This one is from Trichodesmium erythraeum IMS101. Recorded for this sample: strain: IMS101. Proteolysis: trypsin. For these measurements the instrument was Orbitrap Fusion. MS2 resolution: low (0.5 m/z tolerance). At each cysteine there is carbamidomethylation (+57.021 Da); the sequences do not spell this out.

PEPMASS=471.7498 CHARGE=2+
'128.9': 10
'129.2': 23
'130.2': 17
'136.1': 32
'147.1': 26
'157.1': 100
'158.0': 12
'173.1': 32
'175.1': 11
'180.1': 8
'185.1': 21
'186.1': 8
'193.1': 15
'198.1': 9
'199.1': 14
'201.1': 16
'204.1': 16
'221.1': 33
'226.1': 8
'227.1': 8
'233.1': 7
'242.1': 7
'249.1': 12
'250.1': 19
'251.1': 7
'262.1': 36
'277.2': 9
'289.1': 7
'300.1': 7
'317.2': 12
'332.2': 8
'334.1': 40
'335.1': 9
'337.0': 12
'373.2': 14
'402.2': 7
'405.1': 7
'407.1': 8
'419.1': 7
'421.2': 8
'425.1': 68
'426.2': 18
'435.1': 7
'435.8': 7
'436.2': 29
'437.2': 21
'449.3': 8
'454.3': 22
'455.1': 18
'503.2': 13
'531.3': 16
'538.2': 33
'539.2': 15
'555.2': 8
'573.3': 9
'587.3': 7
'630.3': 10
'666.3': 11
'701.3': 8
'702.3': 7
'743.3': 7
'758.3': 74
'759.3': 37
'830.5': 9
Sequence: ALGYLYDK (secure, 99%)
Modifications: none
Mass error: -0.8 ppm
Share of listed intensity explained: 46%
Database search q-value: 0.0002
Protein match: Large ribosomal subunit protein bL17 (rplQ, Q110D2)
Species: Trichodesmium erythraeum
Neutral mass: 941.485 Da
Residues the ladder does not order: none
Peak identities:
'128.9': 10 = n/a
'129.2': 23 = n/a
'130.2': 17 = n/a
'136.1': 32 = imm. Y
'147.1': 26 = y1
'157.1': 100 = a2
'158.0': 12 = n/a
'173.1': 32 = n/a
'175.1': 11 = n/a
'180.1': 8 = n/a
'185.1': 21 = b2
'186.1': 8 = n/a
'193.1': 15 = n/a
'198.1': 9 = n/a
'199.1': 14 = n/a
'201.1': 16 = n/a
'204.1': 16 = n/a
'221.1': 33 = n/a
'226.1': 8 = n/a
'227.1': 8 = n/a
'233.1': 7 = n/a
'242.1': 7 = b3
'249.1': 12 = n/a
'250.1': 19 = n/a
'251.1': 7 = n/a
'262.1': 36 = y2
'277.2': 9 = n/a
'289.1': 7 = n/a
'300.1': 7 = n/a
'317.2': 12 = n/a
'332.2': 8 = n/a
'334.1': 40 = n/a
'335.1': 9 = n/a
'337.0': 12 = n/a
'373.2': 14 = n/a
'402.2': 7 = n/a
'405.1': 7 = b4
'407.1': 8 = y3-H2O
'419.1': 7 = n/a
'421.2': 8 = n/a
'425.1': 68 = y3
'426.2': 18 = y3 isotope
'435.1': 7 = n/a
'435.8': 7 = n/a
'436.2': 29 = y7++
'437.2': 21 = n/a
'449.3': 8 = n/a
'454.3': 22 = n/a
'455.1': 18 = n/a
'503.2': 13 = n/a
'531.3': 16 = n/a
'538.2': 33 = y4
'539.2': 15 = y4 isotope
'555.2': 8 = n/a
'573.3': 9 = n/a
'587.3': 7 = n/a
'630.3': 10 = n/a
'666.3': 11 = n/a
'701.3': 8 = y5
'702.3': 7 = n/a
'743.3': 7 = n/a
'758.3': 74 = y6
'759.3': 37 = y6 isotope
'830.5': 9 = n/a